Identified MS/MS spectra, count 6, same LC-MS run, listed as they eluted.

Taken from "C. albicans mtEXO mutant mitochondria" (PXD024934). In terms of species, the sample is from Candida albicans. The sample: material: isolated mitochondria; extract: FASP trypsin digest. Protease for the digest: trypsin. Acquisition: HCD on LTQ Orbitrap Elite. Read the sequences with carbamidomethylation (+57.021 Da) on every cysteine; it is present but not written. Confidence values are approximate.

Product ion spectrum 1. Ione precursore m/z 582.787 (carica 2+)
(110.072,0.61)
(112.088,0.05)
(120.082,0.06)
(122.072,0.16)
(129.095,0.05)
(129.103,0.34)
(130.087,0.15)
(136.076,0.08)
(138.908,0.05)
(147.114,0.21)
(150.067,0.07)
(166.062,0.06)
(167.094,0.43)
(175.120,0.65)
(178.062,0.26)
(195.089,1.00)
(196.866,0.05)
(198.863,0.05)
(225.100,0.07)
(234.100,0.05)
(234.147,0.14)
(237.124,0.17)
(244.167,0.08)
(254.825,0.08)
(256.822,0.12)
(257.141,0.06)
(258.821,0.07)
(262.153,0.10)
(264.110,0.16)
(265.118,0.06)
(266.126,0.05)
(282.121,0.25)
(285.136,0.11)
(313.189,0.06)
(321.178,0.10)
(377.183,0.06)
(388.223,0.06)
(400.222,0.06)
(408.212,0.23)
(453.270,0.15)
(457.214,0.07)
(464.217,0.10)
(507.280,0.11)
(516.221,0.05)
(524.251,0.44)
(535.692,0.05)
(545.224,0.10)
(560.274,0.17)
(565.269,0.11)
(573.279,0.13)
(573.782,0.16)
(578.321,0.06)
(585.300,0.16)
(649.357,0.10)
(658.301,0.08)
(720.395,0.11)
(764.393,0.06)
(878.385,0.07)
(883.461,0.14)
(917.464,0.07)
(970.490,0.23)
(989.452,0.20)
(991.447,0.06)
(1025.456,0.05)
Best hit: GHSYAAAVSSSK
Certainty: 99%
Chemical formula: C49H77N15O18
Observed mass: 1163.559 Da
Residues the ladder does not order: G1-H2
Explained peaks: {"b2": 195.089, "imm H": 110.072, "a2": 167.094, "y1-18": 129.103, "b3": 282.121, "y10": 970.490, "y4": 408.212, "y1": 147.114, "parent-18(2+)": 573.782, "b3-18": 264.110, "y1-17": 130.087, "y9": 883.461, "y2": 234.147, "y8": 720.395, "y5": 507.280, "y3": 321.178, "y7": 649.357, "b7": 658.301, "imm Y": 136.076, "int. HS": 225.100, "b10-18(2+)": 457.214, "int. AAAV": 313.189, "int. YAAA": 377.183, "y6": 578.321, "b5": 516.221}

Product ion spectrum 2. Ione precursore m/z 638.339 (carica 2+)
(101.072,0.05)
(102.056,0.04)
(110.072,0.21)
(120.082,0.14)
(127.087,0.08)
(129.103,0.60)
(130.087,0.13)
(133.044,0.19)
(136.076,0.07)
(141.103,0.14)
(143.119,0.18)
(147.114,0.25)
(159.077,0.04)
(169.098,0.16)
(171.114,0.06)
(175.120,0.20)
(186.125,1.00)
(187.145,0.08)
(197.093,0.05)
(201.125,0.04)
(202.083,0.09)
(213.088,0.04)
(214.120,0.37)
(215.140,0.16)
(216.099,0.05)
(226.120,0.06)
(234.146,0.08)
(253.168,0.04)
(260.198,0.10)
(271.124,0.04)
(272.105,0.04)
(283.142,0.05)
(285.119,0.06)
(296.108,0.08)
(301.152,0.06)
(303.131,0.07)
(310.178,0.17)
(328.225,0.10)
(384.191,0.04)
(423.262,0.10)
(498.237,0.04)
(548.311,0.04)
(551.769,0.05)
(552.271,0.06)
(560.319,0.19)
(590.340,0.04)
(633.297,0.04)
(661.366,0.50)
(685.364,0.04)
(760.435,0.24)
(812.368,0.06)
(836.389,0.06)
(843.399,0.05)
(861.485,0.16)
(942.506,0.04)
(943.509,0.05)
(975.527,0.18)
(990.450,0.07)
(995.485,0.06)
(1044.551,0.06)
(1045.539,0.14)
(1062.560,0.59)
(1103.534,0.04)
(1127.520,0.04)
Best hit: NVSNTVTGSQIR
Certainty: 99%
Chemical formula: C51H90N18O20
Observed mass: 1274.663 Da
Residues the ladder does not order: N1-V2, G8-I11
Explained peaks: {"a2": 186.125, "y10": 1062.560, "y6": 661.366, "b2": 214.120, "y7": 760.435, "y1": 175.120, "y5": 560.319, "y9": 975.527, "y8": 861.485, "y10-17": 1045.539, "int. SN": 202.083, "int. SNT": 303.131, "int. SNT-18": 285.119, "y10-18": 1044.551, "b3": 301.152, "b3-18": 283.142, "int. NT": 216.099, "imm Q": 101.072, "b2-17": 197.093, "b5-18": 498.237, "int. TV": 201.125, "int. TG": 159.077}

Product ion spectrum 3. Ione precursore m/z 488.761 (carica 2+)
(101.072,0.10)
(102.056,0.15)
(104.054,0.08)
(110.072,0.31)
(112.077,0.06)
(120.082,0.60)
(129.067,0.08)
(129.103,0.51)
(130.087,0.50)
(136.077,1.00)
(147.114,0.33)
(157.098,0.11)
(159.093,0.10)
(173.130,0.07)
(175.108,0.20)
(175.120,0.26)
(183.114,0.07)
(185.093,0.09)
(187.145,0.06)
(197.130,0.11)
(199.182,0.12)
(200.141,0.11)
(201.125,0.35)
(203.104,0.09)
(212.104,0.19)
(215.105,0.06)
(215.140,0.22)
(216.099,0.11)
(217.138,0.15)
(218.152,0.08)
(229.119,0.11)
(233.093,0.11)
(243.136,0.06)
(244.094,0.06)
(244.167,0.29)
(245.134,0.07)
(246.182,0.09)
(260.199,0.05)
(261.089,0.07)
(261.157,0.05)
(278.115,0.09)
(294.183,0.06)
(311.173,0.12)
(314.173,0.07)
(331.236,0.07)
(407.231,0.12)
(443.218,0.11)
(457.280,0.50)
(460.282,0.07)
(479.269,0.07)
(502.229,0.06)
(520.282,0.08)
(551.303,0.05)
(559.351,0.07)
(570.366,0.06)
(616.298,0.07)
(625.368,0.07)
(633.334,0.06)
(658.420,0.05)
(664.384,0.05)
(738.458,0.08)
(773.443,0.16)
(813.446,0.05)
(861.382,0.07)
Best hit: YNEIPNVK
Certainty: 99%
Chemical formula: C44H69N11O14
Observed mass: 975.507 Da
Residues the ladder does not order: P5-N6
Explained peaks: {"imm Y": 136.077, "y1-18": 129.103, "y1-17": 130.087, "y4": 457.280, "y1": 147.114, "imm E": 102.056, "y7(2+)": 407.231, "int. PNV": 311.173, "b2": 278.115, "y2": 246.182, "b2-17": 261.089, "y5": 570.366, "b4-18": 502.229, "y7": 813.446}

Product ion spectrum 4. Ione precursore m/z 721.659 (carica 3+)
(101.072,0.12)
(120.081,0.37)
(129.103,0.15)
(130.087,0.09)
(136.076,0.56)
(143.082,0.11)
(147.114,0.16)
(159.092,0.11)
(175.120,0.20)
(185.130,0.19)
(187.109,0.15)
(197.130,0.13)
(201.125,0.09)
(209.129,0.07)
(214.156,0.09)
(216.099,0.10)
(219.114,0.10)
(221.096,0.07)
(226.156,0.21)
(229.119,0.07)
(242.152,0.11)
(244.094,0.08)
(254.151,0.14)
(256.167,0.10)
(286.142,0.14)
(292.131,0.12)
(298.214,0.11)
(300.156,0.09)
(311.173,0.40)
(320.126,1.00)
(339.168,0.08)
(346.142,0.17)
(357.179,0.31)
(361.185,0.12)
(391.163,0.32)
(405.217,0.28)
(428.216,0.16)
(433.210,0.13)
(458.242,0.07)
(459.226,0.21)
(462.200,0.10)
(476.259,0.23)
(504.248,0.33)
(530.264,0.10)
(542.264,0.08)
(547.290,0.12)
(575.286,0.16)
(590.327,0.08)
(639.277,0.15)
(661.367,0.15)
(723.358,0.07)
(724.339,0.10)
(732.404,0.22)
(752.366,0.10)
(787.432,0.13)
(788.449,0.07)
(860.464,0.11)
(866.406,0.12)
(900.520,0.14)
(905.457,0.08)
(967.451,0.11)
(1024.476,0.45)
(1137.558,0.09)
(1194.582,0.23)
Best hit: SMYNCDNLAAYQAASNTIR
Certainty: 90%
Chemical formula: C89H139N27O32S2
Observed mass: 2161.955 Da
Residues the ladder does not order: S1-Y11, S15-I18
Explained peaks: {"imm Y": 136.076, "y7": 732.404, "y1": 175.120, "y6": 661.367, "imm Q": 101.072, "y8": 860.464, "y5": 590.327}

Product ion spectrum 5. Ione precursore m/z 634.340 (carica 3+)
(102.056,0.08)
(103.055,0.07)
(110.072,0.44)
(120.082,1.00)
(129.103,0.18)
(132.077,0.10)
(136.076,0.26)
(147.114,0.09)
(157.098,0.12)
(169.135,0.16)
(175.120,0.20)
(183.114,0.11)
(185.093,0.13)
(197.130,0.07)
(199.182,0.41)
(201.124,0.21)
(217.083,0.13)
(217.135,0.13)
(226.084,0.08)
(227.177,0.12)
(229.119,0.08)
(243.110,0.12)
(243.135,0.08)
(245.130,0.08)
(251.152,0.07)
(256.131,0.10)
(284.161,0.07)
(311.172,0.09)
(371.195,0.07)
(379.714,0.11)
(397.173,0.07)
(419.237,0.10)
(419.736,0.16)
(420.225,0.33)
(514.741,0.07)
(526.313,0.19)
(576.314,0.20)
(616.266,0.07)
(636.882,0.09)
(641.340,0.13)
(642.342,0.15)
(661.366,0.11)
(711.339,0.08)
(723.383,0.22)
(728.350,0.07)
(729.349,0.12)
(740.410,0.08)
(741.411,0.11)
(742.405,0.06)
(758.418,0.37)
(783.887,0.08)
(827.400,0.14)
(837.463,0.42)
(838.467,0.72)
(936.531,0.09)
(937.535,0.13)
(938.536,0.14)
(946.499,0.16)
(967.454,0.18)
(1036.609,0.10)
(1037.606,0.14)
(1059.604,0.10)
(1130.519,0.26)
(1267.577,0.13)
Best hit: EVADVNTIISTPGAISASR
Certainty: 90%
Chemical formula: C80H137N23O30
Observed mass: 1899.998 Da
Residues the ladder does not order: E1-V2, A3-T7, S10-T11, G13-I15, S16-S18
Explained peaks: {"y8": 758.418, "y4": 420.225, "a2": 201.124, "y1": 175.120, "y10": 946.499, "b7": 729.349, "y7": 661.366, "y8(2+)": 379.714, "y8-18": 740.410, "b7-18": 711.339, "b2": 229.119, "a1": 102.056, "y8-17(2+)": 371.195, "b4-18": 397.173}

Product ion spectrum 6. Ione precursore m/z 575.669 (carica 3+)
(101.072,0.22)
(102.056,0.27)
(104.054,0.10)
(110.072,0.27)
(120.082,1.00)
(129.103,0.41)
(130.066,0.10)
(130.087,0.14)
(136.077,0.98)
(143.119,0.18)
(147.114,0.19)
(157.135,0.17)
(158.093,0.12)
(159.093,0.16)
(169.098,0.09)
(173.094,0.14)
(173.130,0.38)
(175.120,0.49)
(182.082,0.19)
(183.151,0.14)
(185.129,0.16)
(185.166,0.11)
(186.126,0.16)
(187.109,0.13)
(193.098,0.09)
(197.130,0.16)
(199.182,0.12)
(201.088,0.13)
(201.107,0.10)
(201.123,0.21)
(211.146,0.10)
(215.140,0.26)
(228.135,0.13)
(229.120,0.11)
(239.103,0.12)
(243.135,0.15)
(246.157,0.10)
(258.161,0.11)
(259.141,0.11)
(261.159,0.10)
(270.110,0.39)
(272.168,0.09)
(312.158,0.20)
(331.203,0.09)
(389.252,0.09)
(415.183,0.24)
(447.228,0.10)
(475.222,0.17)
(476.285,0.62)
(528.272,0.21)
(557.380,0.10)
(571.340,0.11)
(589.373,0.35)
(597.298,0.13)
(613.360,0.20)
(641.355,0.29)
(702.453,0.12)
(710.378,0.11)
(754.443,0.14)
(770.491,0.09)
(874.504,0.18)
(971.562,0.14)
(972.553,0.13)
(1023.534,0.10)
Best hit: IPTTDLLPGDLISITR
Certainty: 99%
Chemical formula: C77H133N19O25
Observed mass: 1723.985 Da
Residues the ladder does not order: I1-P2, T3-D5, G9-D10, I14-T15
Explained peaks: {"y4": 476.285, "y1": 175.120, "int. PGD": 270.110, "y5": 589.373, "b6": 641.355, "int. PTTD": 415.183, "b5": 528.272, "a6": 613.360, "y8": 874.504, "y3-18(2+)": 186.126, "y9": 971.562, "a2": 183.151, "b7": 754.443, "y6": 702.453, "y1-17": 158.093, "y2-18": 258.161, "y2-17": 259.141, "b2": 211.146, "b10": 1023.534, "y3": 389.252}